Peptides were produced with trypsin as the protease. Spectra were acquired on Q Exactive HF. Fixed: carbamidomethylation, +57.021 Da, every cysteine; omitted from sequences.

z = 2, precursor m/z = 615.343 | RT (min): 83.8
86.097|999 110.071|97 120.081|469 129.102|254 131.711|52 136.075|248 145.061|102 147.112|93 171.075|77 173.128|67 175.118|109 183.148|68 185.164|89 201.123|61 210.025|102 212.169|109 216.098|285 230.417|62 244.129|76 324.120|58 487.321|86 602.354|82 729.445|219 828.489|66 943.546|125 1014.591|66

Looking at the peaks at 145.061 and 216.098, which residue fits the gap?
The difference is 71.037, which corresponds to alanine (A), residue mass 71.037.

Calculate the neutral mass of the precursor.
Mass (neutral) 1228.671 Da, computed as (m/z − 1.00728) × 2.

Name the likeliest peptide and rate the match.
SGAADVLEALGVK (confident)

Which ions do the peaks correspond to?
86.097 [L/I immonium], 129.102 [y1-H2O], 145.061 [b2], 147.112 [y1], 216.098 [b3], 487.321 [y5], 729.445 [y7], 943.546 [y9], 1014.591 [y10]